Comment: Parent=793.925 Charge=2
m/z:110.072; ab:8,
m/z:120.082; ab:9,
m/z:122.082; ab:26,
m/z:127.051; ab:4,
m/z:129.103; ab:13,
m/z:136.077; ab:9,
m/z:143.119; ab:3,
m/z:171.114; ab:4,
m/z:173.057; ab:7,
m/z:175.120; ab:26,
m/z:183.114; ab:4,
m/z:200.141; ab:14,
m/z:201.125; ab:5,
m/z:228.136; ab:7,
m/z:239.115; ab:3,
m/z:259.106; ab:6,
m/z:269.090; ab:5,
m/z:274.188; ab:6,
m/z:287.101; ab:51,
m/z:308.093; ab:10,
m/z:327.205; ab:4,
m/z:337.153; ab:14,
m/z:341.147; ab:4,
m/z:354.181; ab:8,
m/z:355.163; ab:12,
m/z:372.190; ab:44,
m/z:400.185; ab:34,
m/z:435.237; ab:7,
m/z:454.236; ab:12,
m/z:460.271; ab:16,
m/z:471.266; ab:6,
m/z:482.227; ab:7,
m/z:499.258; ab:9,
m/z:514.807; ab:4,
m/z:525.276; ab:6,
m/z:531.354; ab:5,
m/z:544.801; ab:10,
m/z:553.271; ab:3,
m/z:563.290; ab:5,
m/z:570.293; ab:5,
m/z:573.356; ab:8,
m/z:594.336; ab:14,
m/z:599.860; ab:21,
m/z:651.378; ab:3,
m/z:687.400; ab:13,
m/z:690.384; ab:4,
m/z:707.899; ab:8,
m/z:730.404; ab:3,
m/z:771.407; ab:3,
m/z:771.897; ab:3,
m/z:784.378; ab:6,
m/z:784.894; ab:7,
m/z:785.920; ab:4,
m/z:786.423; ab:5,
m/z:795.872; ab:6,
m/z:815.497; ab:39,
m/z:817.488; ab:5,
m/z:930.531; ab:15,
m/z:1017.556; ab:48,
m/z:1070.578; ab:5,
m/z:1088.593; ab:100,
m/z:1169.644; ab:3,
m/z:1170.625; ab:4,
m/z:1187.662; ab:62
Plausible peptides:
* GDNIVASDKNIWVR - near certain
Modifications: none
Elemental formula: C69H111N21O22
Theoretical neutral mass: 1585.8213 Da
Intensity explained: 70%
Observed mass: 1585.835 Da
Order taken from the database: G1-D2
Fragment ions: y1 at 175.120 | y2 at 274.188 | y3 at 460.271 | y4 at 573.356 | y5 at 687.400 | y6 at 815.497 | y7 at 930.531 | y8 at 1017.556 | y9 at 1088.593 | y9^2 at 544.801 | y10 at 1187.662 | y10^2 at 594.336 | y12^2 at 707.899 | b2 at 173.057 | b3 at 287.101 | b4 at 400.185 | b5 at 499.258 | b6 at 570.293 | y9-H2O at 1070.578 | y10-H2O at 1169.644 | y10-NH3 at 1170.625 | b3-H2O at 269.090 | b5-NH3 at 482.227 | b6-NH3 at 553.271 | a3 at 259.106 | a4 at 372.190 | internal-VA-CO at 143.119 | internal-VA at 171.114 | internal-NI-CO at 200.141 | internal-NI at 228.136 | internal-NIV at 327.205

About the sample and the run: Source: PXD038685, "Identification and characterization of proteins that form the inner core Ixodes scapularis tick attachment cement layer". The study's record names Ixodes scapularis and Oryctolagus cuniculus. Recorded for this sample: extract: urea protein extract, trypsin digest. Enzyme used for proteolysis: trypsin. The experiment used Q Exactive HF as its mass spectrometer.